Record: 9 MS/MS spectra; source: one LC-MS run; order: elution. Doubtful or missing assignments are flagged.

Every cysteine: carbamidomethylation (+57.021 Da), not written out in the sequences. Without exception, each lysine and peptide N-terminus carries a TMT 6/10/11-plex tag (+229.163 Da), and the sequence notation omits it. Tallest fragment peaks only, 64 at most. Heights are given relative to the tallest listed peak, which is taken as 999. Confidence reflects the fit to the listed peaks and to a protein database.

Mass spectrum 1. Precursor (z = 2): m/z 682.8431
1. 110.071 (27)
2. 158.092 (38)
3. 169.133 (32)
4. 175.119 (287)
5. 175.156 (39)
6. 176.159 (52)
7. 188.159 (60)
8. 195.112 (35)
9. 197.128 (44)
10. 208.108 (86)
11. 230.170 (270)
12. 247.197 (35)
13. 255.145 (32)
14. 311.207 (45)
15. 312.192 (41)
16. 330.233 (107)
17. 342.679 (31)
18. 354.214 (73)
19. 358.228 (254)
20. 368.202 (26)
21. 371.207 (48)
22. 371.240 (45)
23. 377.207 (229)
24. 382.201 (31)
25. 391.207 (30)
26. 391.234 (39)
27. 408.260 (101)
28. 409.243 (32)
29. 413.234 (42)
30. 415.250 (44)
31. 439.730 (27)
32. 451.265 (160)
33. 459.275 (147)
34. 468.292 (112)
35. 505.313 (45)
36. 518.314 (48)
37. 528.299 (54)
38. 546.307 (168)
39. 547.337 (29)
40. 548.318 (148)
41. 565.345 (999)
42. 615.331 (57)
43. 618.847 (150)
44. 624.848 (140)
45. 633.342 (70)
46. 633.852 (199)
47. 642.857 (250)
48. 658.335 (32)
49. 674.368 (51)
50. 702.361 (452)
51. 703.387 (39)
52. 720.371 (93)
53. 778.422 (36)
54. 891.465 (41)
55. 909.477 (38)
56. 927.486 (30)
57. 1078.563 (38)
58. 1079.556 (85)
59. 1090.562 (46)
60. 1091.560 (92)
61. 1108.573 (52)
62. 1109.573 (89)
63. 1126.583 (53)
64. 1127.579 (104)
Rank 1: QTSSS[Phospho]PPPVR
Estimated probability: 95%
Calculated mass: 1363.6700 Da; Intensity explained: 60%
Ion assignments:
mz,ion
158.092,y1-NH3
169.133,internal PV-CO
175.119,y1
195.112,internal PP
197.128,internal PV
230.170,cleaved tag
330.233,a1
354.214,y3-NH3
358.228,b1
371.240,y3
391.234,internal PPPV
451.265,y4-NH3
459.275,b2
468.292,y4
518.314,a3
528.299,b3-H2O
546.307,b3
548.318,y5-NH3
565.345,y5
615.331,b4-H2O
633.342,b4
633.852,precursor-H3PO4++
702.361,b5-H3PO4
909.477,y9-H3PO4

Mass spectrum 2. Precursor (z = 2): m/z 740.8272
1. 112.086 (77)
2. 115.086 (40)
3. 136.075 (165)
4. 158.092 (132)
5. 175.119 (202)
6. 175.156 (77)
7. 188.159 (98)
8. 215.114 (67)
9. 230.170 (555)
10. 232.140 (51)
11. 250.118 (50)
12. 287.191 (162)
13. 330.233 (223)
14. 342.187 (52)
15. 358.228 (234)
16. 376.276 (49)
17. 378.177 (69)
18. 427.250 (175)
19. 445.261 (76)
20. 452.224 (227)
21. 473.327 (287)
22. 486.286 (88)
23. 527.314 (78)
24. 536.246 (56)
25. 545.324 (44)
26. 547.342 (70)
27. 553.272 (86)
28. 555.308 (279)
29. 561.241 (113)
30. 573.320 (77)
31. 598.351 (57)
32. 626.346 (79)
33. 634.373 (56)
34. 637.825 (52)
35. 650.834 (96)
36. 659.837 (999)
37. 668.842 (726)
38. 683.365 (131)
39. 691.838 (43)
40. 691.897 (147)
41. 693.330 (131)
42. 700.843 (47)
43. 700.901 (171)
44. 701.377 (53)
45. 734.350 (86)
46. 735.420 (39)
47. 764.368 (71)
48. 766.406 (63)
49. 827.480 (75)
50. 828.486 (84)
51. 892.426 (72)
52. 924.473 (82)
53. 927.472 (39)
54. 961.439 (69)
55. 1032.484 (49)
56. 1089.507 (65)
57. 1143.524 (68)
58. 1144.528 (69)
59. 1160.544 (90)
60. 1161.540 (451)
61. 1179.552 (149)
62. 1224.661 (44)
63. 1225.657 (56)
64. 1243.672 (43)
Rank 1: GAS[Phospho]QAGM[Oxidation]TGYGR
Estimated probability: 95%
Calculated mass: 1479.6380 Da; Intensity explained: 39%
Ion assignments:
mz,ion
112.086,immonium R-NH3
136.075,immonium Y
158.092,y1-NH3
175.119,y1
215.114,y2-NH3
230.170,cleaved tag
232.140,y2
287.191,b1
330.233,a2
358.228,b2
378.177,y3-NH3
427.250,b3-H3PO4
452.224,y4
536.246,y5-NH3
553.272,y5
555.308,b4-H3PO4
626.346,b5-H3PO4
683.365,b6-H3PO4
691.838,precursor-H3PO4++
693.330,y7-CH4SO
764.368,y8-CH4SO
892.426,y9-CH4SO

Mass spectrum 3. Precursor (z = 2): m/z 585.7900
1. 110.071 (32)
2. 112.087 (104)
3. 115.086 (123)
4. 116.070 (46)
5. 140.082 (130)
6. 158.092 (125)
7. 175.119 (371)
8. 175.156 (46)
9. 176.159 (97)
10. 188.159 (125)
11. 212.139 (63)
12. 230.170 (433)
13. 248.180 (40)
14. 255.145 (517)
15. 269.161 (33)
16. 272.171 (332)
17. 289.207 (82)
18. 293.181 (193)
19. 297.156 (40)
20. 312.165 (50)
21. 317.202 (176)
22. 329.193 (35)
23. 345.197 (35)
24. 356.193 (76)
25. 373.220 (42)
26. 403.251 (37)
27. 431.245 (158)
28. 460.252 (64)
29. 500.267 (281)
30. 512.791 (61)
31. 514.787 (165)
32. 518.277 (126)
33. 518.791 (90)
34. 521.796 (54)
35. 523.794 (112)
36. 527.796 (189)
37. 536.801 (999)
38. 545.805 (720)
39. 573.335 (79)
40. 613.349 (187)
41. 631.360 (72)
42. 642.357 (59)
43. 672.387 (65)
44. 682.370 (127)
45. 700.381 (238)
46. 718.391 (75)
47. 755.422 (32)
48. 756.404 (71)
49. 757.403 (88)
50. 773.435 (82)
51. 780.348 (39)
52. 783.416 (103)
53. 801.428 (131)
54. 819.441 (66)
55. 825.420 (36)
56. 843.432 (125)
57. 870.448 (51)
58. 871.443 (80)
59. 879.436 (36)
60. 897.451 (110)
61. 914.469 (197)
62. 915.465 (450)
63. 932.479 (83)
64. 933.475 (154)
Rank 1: SNS[Phospho]LSTPR
Estimated probability: 90%
Other contenders: SNSLS[Phospho]TPR 10%
Calculated mass: 1169.5645 Da; Intensity explained: 50%
Ion assignments (first sequence):
mz,ion
112.087,immonium R-NH3
158.092,y1-NH3
175.119,y1
230.170,cleaved tag
255.145,y2-NH3
272.171,y2
289.207,a1
317.202,b1
356.193,y3-NH3
373.220,y3
403.251,a2
431.245,b2
460.252,y4
500.267,b3-H3PO4
536.801,precursor-H3PO4++
573.335,y5
613.349,b4-H3PO4
642.357,y6-H3PO4
700.381,b5-H3PO4
756.404,y7-H3PO4
780.348,b5-H2O
801.428,b6-H3PO4

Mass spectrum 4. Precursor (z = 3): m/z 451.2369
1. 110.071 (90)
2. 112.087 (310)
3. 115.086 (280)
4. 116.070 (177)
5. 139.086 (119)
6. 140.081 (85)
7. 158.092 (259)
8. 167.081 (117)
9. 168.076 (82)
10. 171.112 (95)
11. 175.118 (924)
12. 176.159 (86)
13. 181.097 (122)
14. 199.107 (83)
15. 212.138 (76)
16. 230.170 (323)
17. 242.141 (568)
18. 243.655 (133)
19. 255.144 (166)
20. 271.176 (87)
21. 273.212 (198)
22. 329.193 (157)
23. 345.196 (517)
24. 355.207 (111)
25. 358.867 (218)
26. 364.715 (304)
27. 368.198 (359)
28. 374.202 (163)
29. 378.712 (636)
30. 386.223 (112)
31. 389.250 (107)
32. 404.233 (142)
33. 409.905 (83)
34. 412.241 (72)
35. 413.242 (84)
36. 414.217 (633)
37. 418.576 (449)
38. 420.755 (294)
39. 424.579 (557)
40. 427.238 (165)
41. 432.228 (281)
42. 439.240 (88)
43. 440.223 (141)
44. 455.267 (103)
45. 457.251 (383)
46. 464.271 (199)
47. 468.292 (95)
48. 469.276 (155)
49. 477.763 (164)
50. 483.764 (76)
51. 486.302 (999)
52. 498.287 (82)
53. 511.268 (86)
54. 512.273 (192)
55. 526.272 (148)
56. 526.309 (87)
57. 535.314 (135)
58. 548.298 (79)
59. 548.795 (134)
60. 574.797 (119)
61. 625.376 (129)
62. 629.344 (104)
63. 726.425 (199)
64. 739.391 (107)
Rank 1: DS[Phospho]PTRPTLR
Estimated probability: 98%
Calculated mass: 1350.6860 Da; Intensity explained: 44%
Ion assignments:
mz,ion
112.087,immonium R-NH3
158.092,y1-NH3
175.118,y1
230.170,cleaved tag
243.655,y4++
271.176,y2-NH3
345.196,b1
355.207,internal PTR
389.250,y3
412.241,y7-NH3++
414.217,b2-H3PO4
418.576,precursor-H3PO4+++
420.755,y7++
455.267,y8-H3PO4++
468.292,y4-H2O
469.276,y4-NH3
483.764,b7-H3PO4++
486.302,y4
511.268,b3-H3PO4
625.376,y5-NH3
726.425,y6-NH3

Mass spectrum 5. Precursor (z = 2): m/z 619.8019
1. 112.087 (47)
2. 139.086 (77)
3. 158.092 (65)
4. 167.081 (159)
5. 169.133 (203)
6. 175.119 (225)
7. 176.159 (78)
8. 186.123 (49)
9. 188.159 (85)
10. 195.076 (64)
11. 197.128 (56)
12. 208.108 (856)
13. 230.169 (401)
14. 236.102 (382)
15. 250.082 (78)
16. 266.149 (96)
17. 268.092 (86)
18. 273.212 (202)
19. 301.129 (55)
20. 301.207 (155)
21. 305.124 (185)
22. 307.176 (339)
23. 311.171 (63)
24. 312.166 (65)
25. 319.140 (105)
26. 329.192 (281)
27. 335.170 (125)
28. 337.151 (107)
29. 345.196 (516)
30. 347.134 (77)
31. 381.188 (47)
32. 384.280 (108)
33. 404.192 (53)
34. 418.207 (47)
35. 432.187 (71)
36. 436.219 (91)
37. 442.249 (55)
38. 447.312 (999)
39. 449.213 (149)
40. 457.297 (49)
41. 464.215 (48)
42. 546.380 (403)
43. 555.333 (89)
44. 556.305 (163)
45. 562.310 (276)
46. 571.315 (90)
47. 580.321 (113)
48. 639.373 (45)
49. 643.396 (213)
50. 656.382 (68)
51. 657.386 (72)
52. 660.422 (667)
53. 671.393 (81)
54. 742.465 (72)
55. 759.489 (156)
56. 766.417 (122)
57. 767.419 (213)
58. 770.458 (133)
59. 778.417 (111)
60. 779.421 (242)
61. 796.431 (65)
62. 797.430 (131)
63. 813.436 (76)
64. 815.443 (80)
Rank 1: DPLTSS[Phospho]PGR
Estimated probability: 55%
Other contenders: DPLTS[Phospho]SPGR 20%
Ion assignments (first sequence):
mz,ion
112.087,immonium R-NH3
158.092,y1-NH3
175.119,y1
230.169,cleaved tag
312.166,y3-NH3
329.192,y3
345.196,b1
442.249,b2
555.333,b3
656.382,b4
796.431,y8-H3PO4

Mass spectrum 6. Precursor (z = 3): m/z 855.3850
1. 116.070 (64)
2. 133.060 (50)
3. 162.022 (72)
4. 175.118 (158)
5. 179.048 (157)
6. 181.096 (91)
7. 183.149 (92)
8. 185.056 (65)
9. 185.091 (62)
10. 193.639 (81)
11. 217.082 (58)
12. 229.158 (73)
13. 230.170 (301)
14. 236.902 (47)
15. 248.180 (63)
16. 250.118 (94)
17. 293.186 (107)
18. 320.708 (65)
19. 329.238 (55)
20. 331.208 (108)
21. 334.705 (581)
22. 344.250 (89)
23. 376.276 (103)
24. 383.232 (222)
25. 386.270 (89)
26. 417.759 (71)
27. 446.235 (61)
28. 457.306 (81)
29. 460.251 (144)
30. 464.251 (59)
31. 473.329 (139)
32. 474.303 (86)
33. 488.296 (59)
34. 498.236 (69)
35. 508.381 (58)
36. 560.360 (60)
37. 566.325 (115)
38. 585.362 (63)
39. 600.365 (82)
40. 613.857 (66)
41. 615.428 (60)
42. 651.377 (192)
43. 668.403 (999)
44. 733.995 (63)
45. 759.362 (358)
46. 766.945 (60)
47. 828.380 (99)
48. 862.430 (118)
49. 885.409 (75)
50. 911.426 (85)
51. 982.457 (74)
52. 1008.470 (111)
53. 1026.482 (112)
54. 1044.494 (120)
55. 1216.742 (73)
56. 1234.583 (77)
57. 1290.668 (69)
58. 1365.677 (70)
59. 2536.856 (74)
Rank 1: RAQT[Phospho]PPIS[Phospho]SLPTS[Phospho]PSDEVGR
Estimated probability: 35%
Other contenders: RAQT[Phospho]PPISS[Phospho]LPTS[Phospho]PSDEVGR 35%; RAQT[Phospho]PPIS[Phospho]S[Phospho]LPTSPSDEVGR 25%
Ion assignments (first sequence):
mz,ion
175.118,y1
185.091,internal PS
193.639,b1++
229.158,b2++
230.170,cleaved tag
293.186,b3++
331.208,y3
334.705,b4-H3PO4++
383.232,b5-H3PO4++
386.270,b1
457.306,b2
460.251,y4
488.296,b7-H3PO4++
585.362,b3
668.403,b4-H3PO4
759.362,y7
828.380,y8-H3PO4
1026.482,y10-H3PO4

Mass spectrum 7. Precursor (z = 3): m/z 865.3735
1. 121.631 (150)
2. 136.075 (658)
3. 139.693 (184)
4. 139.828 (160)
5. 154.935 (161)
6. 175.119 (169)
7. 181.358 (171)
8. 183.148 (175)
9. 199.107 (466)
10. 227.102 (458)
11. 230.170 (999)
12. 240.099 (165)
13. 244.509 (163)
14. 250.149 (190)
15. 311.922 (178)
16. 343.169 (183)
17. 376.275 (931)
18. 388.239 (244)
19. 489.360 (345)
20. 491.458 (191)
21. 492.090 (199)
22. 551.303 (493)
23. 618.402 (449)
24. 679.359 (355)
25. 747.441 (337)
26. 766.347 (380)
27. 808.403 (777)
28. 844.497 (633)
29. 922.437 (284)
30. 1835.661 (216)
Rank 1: SAYQEYDS[Phospho]DS[Phospho]DVPEELK picked at isotope +1
Estimated probability: 45%
Other contenders: SAYQEY[Phospho]DS[Phospho]DSDVPEELK picked at isotope +1 25%; SAYQEY[Phospho]DSDS[Phospho]DVPEELK picked at isotope +1 25%
Ion assignments (first sequence):
mz,ion
136.075,immonium Y
199.107,internal PE-CO
227.102,internal PE
230.170,cleaved tag
376.275,y1
388.239,b2
489.360,y2
551.303,b3
618.402,y3
679.359,b4
747.441,y4
808.403,b5
844.497,y5

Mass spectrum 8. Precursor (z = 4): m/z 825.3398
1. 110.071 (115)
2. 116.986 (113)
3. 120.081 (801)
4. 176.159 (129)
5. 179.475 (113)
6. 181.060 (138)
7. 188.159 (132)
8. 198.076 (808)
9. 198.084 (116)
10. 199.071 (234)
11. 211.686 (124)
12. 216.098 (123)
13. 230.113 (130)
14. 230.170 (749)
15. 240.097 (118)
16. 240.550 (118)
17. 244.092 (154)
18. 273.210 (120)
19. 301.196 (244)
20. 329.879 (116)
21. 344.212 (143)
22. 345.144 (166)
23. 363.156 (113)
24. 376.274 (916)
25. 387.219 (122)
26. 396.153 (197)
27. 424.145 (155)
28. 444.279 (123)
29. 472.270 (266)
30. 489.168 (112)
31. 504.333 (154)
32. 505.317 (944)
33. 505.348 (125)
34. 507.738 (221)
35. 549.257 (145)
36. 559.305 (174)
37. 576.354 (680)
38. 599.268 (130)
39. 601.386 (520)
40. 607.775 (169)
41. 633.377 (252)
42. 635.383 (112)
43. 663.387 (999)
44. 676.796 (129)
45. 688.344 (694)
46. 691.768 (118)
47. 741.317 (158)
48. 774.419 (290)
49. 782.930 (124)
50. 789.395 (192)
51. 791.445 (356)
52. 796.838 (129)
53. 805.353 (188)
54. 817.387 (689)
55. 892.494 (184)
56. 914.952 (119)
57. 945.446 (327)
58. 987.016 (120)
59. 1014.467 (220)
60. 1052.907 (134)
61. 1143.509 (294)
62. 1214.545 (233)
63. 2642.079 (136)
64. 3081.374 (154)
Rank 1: NQSEEQS[Phospho]EAS[Phospho]S[Phospho]EQLDQFTQSAEK
Estimated probability: 98%
Calculated mass: 3297.3406 Da; Intensity explained: 60%
Ion assignments:
mz,ion
120.081,immonium F
216.098,internal QS
230.113,internal TQ
230.170,cleaved tag
244.092,internal DQ
344.212,b1
376.274,y1
387.219,y5-H2O++
444.279,a2
472.270,b2
505.317,y2
559.305,b3
576.354,y3
663.387,y4
688.344,b4
774.419,y5-NH3
789.395,a5
791.445,y5
817.387,b5
892.494,y6
945.446,b6
1014.467,b7-H3PO4
1143.509,b8-H3PO4
1214.545,b9-H3PO4
2642.079,y20-H3PO4

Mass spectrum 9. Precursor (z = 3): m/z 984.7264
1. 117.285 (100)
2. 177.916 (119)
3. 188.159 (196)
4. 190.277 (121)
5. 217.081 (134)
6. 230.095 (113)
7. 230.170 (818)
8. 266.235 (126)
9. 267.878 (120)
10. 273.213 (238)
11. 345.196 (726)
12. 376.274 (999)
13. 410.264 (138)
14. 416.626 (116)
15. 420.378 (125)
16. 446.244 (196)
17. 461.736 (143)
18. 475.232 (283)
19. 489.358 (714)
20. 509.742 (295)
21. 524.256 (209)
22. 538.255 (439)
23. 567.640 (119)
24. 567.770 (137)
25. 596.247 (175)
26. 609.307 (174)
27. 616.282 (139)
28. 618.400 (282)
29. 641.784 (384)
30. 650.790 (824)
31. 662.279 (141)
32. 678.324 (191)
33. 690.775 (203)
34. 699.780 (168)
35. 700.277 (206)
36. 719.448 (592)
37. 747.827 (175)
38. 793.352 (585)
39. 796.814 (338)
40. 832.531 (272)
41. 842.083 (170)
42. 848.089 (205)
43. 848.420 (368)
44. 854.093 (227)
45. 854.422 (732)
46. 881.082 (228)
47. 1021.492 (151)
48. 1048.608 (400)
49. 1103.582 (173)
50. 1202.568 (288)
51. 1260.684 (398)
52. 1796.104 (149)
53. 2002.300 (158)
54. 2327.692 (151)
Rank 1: DTYS[Phospho]DRSGS[Phospho]S[Phospho]S[Phospho]PDSEITELK
Estimated probability: 70%
Other contenders: DTYS[Phospho]DRS[Phospho]GSS[Phospho]S[Phospho]PDSEITELK 15%; DTYS[Phospho]DRS[Phospho]GS[Phospho]SS[Phospho]PDSEITELK 10%
Ion assignments (first sequence):
mz,ion
230.170,cleaved tag
345.196,b1
376.274,y1
446.244,b2
475.232,b6-H3PO4++
489.358,y2
596.247,b8++
609.307,b3
618.400,y3
678.324,b4-H3PO4
719.448,y4
793.352,b5-H3PO4
832.531,y5
1048.608,y7
1260.684,y9

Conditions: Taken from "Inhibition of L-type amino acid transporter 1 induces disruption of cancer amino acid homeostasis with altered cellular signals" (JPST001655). The material is from Homo sapiens. Phosphoproteomics of three human biliary tract cancer cell lines treated briefly with the LAT1 inhibitor JPH203 versus untreated controls. Cells were treated for 15 or 30 minutes to find immediate phosphorylation signaling changes. Experimental condition: material: biliary tract cancer cells; strain: KKU-100; time: 30 min; extract: Fe(III)-IMAC phosphopeptide enrichment. The digest was prepared with trypsin. The measurements were made on Q Exactive.